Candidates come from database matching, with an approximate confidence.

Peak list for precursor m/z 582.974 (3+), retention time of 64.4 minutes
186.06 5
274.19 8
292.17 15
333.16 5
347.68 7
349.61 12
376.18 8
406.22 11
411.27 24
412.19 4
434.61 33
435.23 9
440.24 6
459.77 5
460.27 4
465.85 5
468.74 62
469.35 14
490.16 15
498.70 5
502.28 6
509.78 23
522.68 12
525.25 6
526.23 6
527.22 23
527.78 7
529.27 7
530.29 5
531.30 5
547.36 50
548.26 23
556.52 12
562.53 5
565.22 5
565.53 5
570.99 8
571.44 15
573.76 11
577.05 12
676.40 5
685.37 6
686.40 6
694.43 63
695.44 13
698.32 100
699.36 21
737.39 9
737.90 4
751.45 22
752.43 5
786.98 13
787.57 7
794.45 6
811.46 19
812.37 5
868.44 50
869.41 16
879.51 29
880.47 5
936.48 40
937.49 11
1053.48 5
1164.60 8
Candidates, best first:
- [TMTpro]-ELFGQGIDGDHVR (prob. 99%)
Theoretical neutral mass: 1745.9021 Da
Matched intensity: 79%
Bond coverage: 11 of 12
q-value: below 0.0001
From protein: Aminodeoxychorismate lyase (KY5_2538, A0A291Q7P6)
Organism: Streptomyces formicae
Precursor neutral mass: 1745.900 Da
Residues the ladder does not order: E1-L2
Annotated peaks:
m/z 698.32: y_6
m/z 694.43: b_3
m/z 468.74: b_6^2
m/z 547.36: b_2
m/z 868.44: y_8
m/z 936.48: b_6
m/z 434.61: y_8^2
m/z 879.51: b_5
m/z 411.27: y_3
m/z 548.26: b_2 13C
m/z 527.22: y_10^2
m/z 751.45: b_4
m/z 699.36: y_6 13C
m/z 811.46: y_7
m/z 869.41: y_8 13C
m/z 292.17: y_5^2
m/z 695.44: b_3 13C
m/z 786.98: b_12^2
m/z 577.05: prec-H2O^3
m/z 349.61: y_6^2
m/z 573.76: b_8-H2O^2
m/z 937.49: b_6 13C
m/z 406.22: y_7^2 or a_1
m/z 737.39: b_11^2
m/z 376.18: b_4^2
m/z 1164.60: b_8
m/z 274.19: y_2
m/z 529.27: b_2-H2O
m/z 526.23: y_4
m/z 525.25: b_7^2
m/z 565.22: y_5-H2O
m/z 812.37: y_7 13C
m/z 498.70: y_9^2
m/z 459.77: b_6-H2O^2
m/z 752.43: b_4 13C
m/z 676.40: b_3-H2O
m/z 1053.48: y_10
m/z 880.47: b_5 13C
m/z 412.19: y_3 13C

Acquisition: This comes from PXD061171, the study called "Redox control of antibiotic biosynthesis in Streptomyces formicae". The sample analysed here came from Streptomyces formicae. Conditions of this sample: material: whole-cell biomass; medium: SFM agar; time: 5 days growth. Cleaved with trypsin. Spectra were acquired by CID fragmentation; the instrument was Orbitrap Eclipse. MS2 resolution: low (0.5 m/z tolerance).